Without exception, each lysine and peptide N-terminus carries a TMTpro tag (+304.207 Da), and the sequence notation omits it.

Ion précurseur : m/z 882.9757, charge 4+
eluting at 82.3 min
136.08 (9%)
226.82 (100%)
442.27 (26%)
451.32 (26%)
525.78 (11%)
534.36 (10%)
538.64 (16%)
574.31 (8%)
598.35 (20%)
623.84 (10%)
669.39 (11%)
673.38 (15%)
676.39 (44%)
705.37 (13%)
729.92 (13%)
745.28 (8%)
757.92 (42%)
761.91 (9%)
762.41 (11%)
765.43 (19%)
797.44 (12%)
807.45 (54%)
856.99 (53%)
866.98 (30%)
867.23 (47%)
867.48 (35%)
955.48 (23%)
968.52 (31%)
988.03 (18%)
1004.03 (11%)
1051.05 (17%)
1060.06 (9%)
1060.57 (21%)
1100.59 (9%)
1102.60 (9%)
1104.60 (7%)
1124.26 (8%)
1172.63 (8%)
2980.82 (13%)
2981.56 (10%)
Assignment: M(ox)REEIAPVYLAPEYKEVISEDIGPR (90%)
Elemental formula: C146[13C]14H256N34[15N]4O48S
Explained intensity: 36%
Taxon: Bdellovibrio bacteriovorus
Precursor neutral mass: 3527.874 Da
Stretches of unproven order: M1-A6, P12-D21, I22-R25
Marked peaks:
136.08 (9%) "imm Y"
226.82 (100%) "unknown"
442.27 (26%) "y4"
451.32 (26%) "unknown"
525.78 (11%) "b6^2"
534.36 (10%) "unknown"
538.64 (16%) "unknown"
574.31 (8%) "b7^2"
598.35 (20%) "unknown"
623.84 (10%) "b8^2"
669.39 (11%) "unknown"
673.38 (15%) "unknown"
676.39 (44%) "unknown"
705.37 (13%) "b9^2"
729.92 (13%) "unknown"
745.28 (8%) "unknown"
757.92 (42%) "unknown"
761.91 (9%) "b10^2"
762.41 (11%) "b10^2 M+1"
765.43 (19%) "y11-NH3^2"
797.44 (12%) "b11^2"
807.45 (54%) "unknown"
856.99 (53%) "unknown"
866.98 (30%) "p-CH4SO^4"
867.23 (47%) "p-CH4SO^4 M+1"
867.48 (35%) "p-CH4SO^4 M+2"
955.48 (23%) "unknown"
968.52 (31%) "y14^2"
988.03 (18%) "unknown"
1004.03 (11%) "y15^2"
1051.05 (17%) "unknown"
1060.06 (9%) "unknown"
1060.57 (21%) "y16^2"
1100.59 (9%) "unknown"
1102.60 (9%) "unknown"
1104.60 (7%) "unknown"
1124.26 (8%) "unknown"
1172.63 (8%) "unknown"
2980.82 (13%) "unknown"
2981.56 (10%) "unknown"

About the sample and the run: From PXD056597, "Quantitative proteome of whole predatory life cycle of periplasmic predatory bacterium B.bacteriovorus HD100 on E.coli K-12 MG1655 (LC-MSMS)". The sample was prepared from Bdellovibrio bacteriovorus HD100. Recorded for this sample: strain: HD100 and K-12 MG1655; material: cell pellet; genotype: wild type; medium: Ca/HEPES buffer. Proteolysis: trypsin. The instrument in this experiment was Orbitrap Fusion Lumos.